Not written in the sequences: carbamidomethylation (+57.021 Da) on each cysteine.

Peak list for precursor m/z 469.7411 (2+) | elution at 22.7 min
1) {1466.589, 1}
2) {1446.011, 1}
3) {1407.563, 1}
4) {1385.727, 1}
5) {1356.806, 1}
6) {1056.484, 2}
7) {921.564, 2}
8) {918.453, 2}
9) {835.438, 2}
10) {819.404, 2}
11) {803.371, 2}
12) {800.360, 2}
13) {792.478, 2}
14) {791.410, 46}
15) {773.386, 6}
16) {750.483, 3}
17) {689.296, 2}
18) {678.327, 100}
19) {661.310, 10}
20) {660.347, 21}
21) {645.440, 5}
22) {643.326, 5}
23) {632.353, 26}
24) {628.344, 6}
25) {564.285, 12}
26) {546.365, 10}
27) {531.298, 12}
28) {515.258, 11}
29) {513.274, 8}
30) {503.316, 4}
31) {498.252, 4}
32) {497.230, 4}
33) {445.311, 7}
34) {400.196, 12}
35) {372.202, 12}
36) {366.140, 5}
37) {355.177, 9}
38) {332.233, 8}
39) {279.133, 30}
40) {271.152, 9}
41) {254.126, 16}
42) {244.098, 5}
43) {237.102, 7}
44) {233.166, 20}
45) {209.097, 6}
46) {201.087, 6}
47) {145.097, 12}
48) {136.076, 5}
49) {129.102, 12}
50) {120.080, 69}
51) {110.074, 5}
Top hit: FLNREPY 99%
Mods: none | Theoretical neutral mass: 937.4658 Da | Precursor mass error: +2.0 ppm | Matched intensity: 65% | Cleavages seen: 5 of 6 | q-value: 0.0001 | Protein match: Carboxypeptidase (CTSA, A0A5F9DMP1) | Organism: Oryctolagus cuniculus
What each peak is:
| m/z | ion |
|---|---|
| 678.327 | y5 |
| 120.080 | imm(F) |
| 791.410 | y6 |
| 279.133 | y2 |
| 632.353 | a5 |
| 660.347 | b5 |
| 233.166 | a2 |
| 531.298 | b4 |
| 400.196 | int(NRE) |
| 564.285 | y4 |
| 271.152 | int(NR) |
| 773.386 | y6-H2O |
| 136.076 | imm(Y) |
| 643.326 | b5-NH3 |

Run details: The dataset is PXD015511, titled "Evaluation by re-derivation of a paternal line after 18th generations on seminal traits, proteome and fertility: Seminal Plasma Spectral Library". This one is from Oryctolagus cuniculus. The study asks whether 18 generations of selection for daily weight gain in a paternal rabbit line changed semen traits, the seminal plasma and sperm proteome, and fertility, by comparing two groups re-derived from vitrified embryos. These runs form a spectral library: a pool of seminal plasma from both groups, split into gel slices and run in data-dependent mode to support later SWATH quantification. Sample details: strain: paternal line R; material: seminal plasma; extract: 1D SDS-PAGE gel slices, in-gel trypsin digest. For digestion, trypsin was used. These spectra were measured on TripleTOF 5600.